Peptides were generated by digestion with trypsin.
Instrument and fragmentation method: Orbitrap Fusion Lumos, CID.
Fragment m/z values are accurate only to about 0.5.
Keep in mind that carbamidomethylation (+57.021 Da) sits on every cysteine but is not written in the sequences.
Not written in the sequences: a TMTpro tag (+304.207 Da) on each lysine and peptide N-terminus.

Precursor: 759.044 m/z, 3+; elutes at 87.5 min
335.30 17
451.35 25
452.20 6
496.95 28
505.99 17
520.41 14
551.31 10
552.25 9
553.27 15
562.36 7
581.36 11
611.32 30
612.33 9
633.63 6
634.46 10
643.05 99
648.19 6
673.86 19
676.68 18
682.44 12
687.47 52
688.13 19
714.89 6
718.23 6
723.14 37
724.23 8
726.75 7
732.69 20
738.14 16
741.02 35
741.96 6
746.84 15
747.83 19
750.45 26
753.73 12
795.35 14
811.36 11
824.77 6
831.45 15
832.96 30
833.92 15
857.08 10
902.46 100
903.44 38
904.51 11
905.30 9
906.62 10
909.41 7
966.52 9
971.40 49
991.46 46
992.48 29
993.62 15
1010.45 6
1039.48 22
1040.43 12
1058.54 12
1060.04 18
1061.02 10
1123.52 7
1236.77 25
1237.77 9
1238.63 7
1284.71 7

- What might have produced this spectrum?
  LWNLCPDNM(+15.99)EACK
How sure: 99%

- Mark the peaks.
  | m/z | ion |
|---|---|
| 451.35 | y1+ |
| 611.32 | y2+ |
| 682.44 | y3+ |
| 811.36 | y4+ |
| 1284.71 | y8+ |
| 643.05 | y8++ |
| 723.14 | y9++ |
| 718.23 | b3+ |
| 831.45 | b4+ |
| 991.46 | b5+ |
| 732.69 | b9++ |
| 832.96 | b11++ |
| 452.20 | y1+ isotope |
| 612.33 | y2+ isotope |
| 992.48 | b5+ isotope |

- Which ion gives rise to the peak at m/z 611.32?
  The signal at m/z 611.32 is annotated y2+: the last 2 residues (CK), charge 1+.

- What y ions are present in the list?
  y1, y2, y3, y4, y8 and y9.

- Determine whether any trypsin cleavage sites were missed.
  Missed sites: 0.

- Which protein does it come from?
  THO complex subunit 1 (THOC1, Q96FV9), residues 441 to 453.